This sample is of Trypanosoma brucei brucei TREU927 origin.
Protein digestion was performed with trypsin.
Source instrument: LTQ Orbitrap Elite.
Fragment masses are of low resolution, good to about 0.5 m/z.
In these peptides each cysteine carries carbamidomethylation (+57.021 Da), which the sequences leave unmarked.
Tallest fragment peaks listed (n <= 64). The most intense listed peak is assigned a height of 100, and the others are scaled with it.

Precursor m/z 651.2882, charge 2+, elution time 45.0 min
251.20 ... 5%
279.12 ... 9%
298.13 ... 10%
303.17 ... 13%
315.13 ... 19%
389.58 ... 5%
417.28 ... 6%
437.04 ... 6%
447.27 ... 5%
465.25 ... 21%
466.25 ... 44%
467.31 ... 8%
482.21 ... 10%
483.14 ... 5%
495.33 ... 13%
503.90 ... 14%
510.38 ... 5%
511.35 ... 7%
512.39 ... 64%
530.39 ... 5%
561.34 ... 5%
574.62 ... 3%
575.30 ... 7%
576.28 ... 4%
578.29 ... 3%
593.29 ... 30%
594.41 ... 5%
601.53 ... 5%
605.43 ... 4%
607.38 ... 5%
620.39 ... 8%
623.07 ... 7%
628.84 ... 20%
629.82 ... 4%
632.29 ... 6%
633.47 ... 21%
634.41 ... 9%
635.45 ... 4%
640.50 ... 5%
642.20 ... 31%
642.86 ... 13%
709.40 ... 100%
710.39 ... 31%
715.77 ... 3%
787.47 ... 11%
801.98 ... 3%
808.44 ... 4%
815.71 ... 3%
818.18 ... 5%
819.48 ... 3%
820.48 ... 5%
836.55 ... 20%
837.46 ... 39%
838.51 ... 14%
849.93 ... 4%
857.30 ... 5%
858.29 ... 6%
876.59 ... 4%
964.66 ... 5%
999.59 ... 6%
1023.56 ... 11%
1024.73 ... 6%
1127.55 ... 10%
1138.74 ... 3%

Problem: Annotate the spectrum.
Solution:
  709.40 y5
  512.39 y7++
  466.25 y3
  837.46 y6
  642.20 precursor-H2O++
  710.39 y5 isotope
  593.29 b4
  465.25 b3
  838.51 y6 isotope
  303.17 y2
  1023.56 y7
  1127.55 b8
  279.12 b2
  467.31 y3 isotope
  575.30 b4-H2O
  999.59 b7
  632.29 b5-H2O
  1024.73 y7 isotope
  594.41 b4 isotope
  820.48 y6-NH3
  447.27 b3-H2O
  251.20 a2
  808.44 a6

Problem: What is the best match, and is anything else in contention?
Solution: YDWQGWYQR
Confidence: secure